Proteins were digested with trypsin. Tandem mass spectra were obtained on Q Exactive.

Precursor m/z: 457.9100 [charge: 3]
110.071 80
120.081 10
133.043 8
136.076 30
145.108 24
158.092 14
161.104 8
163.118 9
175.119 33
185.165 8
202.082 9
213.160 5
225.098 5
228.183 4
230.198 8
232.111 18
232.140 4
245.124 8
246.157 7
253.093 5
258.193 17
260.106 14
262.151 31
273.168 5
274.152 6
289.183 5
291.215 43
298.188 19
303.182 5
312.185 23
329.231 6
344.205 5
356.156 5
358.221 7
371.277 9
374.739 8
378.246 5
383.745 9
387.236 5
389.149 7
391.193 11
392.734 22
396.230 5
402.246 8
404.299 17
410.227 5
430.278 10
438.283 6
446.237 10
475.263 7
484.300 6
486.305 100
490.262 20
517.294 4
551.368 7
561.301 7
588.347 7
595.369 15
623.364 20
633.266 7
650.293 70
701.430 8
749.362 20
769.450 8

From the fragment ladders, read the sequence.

Precursor record: m/z 457.9100 | charge 3+ | neutral mass 1370.708 Da.

y ladder, starting at 19.018 for water plus a proton, read from the C-terminus:
y1 175.119: +156.101 = R
y2 262.151: +87.032 = S
y3 391.193: +129.042 = E
y4 490.262: +99.069 = V
y5 650.293: +160.031 = C(+57.02)
y6 749.362: +99.069 = V
Spacing between the final y ion and MH+: 622.35 = a stretch of undetermined residues

b fragments, read from the N-terminus, starting with one proton (1.007):
b1 258.193: +257.186 = L/I with the terminal +144.10
b2 371.277: +113.084 = L/I
b3 486.305: +115.028 = D
b4 623.364: +137.059 = H

The matching sequence is (itraq4)-LLDHVC(cam)VESR, which has a calculated mass of 1370.710 Da. The ladders do not distinguish L from I.

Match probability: 0.99
Explained peaks: y1 (175.119); y2 (262.151); y3 (391.193); y4 (490.262); y5 (650.293); y6 (749.362); b1 (258.193); b2 (371.277); b3 (486.305); b4 (623.364); b4++ (312.185); y1-NH3 (158.092); y2-NH3 (245.124); y5-NH3 (633.266); b4-H2O++ (303.182); a1 (230.198); a4 (595.369); int DH-CO (225.098); int VC(cam)-CO (232.111); int DH (253.093); int VC(cam) (260.106); int C(cam)VE (389.149); immonium H (110.071); immonium C(cam) (133.043); intact tag (145.108)